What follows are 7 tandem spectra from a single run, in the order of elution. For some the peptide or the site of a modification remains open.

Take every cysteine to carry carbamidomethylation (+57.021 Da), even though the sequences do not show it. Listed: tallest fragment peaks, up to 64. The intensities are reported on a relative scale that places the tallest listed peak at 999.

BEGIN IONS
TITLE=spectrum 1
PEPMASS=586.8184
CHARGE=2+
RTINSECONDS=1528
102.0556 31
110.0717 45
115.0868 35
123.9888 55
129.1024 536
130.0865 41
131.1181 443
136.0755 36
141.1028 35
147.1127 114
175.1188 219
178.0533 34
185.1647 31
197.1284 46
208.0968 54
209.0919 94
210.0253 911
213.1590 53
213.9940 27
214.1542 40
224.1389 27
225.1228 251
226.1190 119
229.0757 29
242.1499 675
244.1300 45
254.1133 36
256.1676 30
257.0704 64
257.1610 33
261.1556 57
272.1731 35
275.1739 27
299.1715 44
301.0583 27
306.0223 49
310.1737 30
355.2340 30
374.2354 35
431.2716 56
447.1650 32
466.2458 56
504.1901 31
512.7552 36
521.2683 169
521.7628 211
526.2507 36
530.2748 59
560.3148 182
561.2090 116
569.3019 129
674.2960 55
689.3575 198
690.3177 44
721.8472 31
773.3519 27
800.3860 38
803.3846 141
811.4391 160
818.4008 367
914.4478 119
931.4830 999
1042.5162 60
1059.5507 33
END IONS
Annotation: y1 at 147.1127, y2 at 275.1739, y3 at 431.2716, y4 at 560.3148, y5 at 689.3575, y6 at 818.4008, y7 at 931.4830, y7^2 at 466.2458, y8 at 1059.5507, y8^2 at 530.2748, b2 at 242.1499, b3 at 355.2340, y1-H2O at 129.1024, y1-NH3 at 130.0865, y2-H2O at 257.1610, y6-H2O at 800.3860, y8-NH3 at 1042.5162, y8-H2O^2 at 521.2683, y8-NH3^2 at 521.7628, b2-H2O at 224.1389, b2-NH3 at 225.1228, a2 at 214.1542, E immonium at 102.0556
Proposed peptide: LQLEEERQK
Confidence: near certain

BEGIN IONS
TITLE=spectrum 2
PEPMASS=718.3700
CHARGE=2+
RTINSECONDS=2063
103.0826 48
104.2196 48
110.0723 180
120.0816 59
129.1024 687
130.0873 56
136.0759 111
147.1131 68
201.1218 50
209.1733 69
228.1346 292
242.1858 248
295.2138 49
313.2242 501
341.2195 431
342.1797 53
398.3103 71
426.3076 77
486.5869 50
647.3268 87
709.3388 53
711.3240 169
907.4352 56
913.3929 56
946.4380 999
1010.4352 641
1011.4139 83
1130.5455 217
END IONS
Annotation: y6 at 711.3240, y9 at 1010.4352, b2 at 242.1858, b3 at 313.2242, b4 at 426.3076, y6-CH4SO at 647.3268, y9-CH4SO at 946.4380, b3-H2O at 295.2138, a4 at 398.3103, F immonium at 120.0816
Proposed peptide: LKAIPSDGNFAM[+15.9949]R
Confidence: very likely

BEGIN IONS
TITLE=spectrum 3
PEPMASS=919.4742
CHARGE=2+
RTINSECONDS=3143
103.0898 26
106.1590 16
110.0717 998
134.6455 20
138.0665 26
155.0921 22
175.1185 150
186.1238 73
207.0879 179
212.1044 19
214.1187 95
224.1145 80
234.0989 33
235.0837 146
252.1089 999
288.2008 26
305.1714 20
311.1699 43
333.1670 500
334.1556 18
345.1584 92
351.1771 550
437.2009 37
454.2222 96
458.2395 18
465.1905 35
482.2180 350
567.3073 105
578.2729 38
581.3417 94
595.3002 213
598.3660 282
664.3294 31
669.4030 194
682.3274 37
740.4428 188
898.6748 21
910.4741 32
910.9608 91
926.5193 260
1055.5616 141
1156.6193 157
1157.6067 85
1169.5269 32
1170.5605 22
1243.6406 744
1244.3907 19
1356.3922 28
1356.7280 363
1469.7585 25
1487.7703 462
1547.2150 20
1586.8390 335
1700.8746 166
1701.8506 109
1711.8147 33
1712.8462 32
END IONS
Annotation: y1 at 175.1185, y2 at 288.2008, y5 at 598.3660, y6 at 669.4030, y7 at 740.4428, y8 at 926.5193, y9 at 1055.5616, y10 at 1156.6193, y11 at 1243.6406, y12 at 1356.7280, y13 at 1487.7703, y14 at 1586.8390, y15 at 1700.8746, b2 at 252.1089, b3 at 351.1771, b4 at 482.2180, b5 at 595.3002, b6 at 682.3274, y5-NH3 at 581.3417, y13-H2O at 1469.7585, b2-H2O at 234.0989, b2-NH3 at 235.0837, b3-H2O at 333.1670, b4-NH3 at 465.1905, b5-NH3 at 578.2729, b6-H2O at 664.3294, a2 at 224.1145, a4 at 454.2222, a5 at 567.3073, precursor-H2O^2 at 910.4741, precursor-NH3^2 at 910.9608, internal NV-CO at 186.1238, internal PN at 212.1044, internal NV at 214.1187, internal PNV at 311.1699, internal NVM at 345.1584, internal NVMI at 458.2395, H immonium at 110.0717
Proposed peptide: HNVMISTEWAAPNVLR
Confidence: near certain

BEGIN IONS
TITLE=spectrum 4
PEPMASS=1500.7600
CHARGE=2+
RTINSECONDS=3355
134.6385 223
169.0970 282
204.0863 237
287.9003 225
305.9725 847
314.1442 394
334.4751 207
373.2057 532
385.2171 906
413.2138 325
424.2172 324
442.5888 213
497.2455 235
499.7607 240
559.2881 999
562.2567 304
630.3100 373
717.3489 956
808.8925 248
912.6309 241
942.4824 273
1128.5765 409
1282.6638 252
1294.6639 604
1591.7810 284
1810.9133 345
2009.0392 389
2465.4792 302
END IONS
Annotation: y3 at 424.2172, y17 at 1810.9133, y19 at 2009.0392, y24^2 at 1294.6639, b5 at 314.1442, b6 at 413.2138, y21-NH3^2 at 1128.5765, a6 at 385.2171
Proposed peptide: AGGAGVPAFYTPTGYGTLVQEGGSPIKYNK
Confidence: toss-up

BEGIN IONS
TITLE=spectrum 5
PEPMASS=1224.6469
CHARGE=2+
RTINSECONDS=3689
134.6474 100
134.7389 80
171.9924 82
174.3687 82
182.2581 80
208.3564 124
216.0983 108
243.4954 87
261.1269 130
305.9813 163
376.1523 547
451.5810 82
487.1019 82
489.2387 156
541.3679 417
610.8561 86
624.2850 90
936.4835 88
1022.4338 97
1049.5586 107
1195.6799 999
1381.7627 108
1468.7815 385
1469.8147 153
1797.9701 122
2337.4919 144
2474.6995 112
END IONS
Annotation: y5 at 541.3679, y11 at 1195.6799, y13 at 1381.7627, b2 at 261.1269, b3 at 376.1523, b4 at 489.2387, internal SQ at 216.0983
Proposed peptide: M[+15.9949]LDLYSQISSVPIGYSHPALLK
Confidence: very likely

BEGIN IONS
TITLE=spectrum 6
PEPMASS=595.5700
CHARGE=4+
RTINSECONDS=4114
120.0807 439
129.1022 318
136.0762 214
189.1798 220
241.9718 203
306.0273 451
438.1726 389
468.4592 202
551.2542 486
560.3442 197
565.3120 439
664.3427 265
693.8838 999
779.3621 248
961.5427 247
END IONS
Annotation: y12^2 at 693.8838, b4 at 438.1726, b5 at 551.2542, b6 at 664.3427, b7 at 779.3621, y1-H2O at 129.1022
Proposed peptide: HGENIIDTLGAEVDRLEKELK
Confidence: very likely

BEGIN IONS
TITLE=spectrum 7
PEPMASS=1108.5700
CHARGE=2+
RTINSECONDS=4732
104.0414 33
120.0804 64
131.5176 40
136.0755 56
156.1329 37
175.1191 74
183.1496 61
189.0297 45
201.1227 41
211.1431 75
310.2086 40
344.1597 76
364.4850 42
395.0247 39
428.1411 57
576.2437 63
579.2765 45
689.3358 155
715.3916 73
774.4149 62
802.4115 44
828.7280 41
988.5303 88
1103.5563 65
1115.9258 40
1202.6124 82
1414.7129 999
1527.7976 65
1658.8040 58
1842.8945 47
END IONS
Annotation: y1 at 175.1191, y8 at 988.5303, y9 at 1103.5563, y10 at 1202.6124, y12 at 1414.7129, y13 at 1527.7976, y14 at 1658.8040, b2 at 211.1431, b3 at 310.2086, b6 at 689.3358, b7 at 802.4115, a2 at 183.1496, a7 at 774.4149, internal PVM[+15.9949] at 344.1597, internal PVM[+15.9949]TM at 576.2437
Proposed peptide: LPVM[+15.9949]TMIPDVDCLLWAIGR
Confidence: toss-up
Other possibilities: LPVMTM[+15.9949]IPDVDCLLWAIGR (toss-up)

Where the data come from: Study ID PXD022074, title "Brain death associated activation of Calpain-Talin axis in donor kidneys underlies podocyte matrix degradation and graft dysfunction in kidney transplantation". Sample species: Homo sapiens. The study asks whether proteolytic degradation of podocyte cytoskeletal proteins in kidneys donated after brain death relates to post-transplant graft dysfunction. Pooled donor kidney biopsies from suboptimal and good outcome groups were separated by SDS-PAGE, and gel lanes were cut into slices for protein topography and migration analysis (PROTOMAP). Each pool was run in two aliquot lanes. Conditions of this sample: run type: fraction series; material: kidney cortex biopsy, pooled; fraction: gel slice 13. Proteins were proteolysed with trypsin. Mass spectrometer used: Q Exactive HF.